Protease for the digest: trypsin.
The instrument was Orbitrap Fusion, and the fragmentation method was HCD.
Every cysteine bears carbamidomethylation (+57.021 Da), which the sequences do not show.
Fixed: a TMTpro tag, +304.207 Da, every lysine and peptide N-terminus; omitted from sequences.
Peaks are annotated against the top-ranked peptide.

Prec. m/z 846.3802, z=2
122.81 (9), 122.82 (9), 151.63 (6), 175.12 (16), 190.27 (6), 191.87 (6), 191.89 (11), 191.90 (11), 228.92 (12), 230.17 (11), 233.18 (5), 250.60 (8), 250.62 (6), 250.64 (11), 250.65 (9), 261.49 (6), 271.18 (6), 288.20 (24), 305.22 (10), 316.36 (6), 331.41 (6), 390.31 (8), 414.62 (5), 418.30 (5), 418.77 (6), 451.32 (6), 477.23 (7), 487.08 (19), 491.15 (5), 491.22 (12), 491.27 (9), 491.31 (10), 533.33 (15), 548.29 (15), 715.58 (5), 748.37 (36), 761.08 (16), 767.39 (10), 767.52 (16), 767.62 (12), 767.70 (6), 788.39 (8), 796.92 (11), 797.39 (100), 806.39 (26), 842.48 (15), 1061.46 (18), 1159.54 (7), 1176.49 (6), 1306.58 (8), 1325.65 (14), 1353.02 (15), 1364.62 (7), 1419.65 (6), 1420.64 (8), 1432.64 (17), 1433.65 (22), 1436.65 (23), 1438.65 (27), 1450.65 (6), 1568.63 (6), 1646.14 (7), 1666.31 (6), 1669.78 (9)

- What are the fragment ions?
  175.12 [y1] | 288.20 [y2] | 548.29 [y4] | 748.37 [y6] | 418.30 [b1] | 533.33 [b2] | 271.18 [y2-NH3] | 1061.46 [y9-H3PO4] | 1176.49 [y10-H3PO4] | 1306.58 [b9-H3PO4] | 390.31 [a1] | 797.39 [precursor-H3PO4(2+)] | 305.22 [whole tag]

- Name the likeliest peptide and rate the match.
  1. LDES[+79.9663]DAEMELR | 99%

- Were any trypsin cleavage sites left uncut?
  Zero missed sites.

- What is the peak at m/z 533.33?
  The ion b2 gives the peak at m/z 533.33; it corresponds to the first 2 residues (LD), charge 1+.

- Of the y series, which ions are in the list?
  y1, y2, y4 and y6.

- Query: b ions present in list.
  b1 and b2.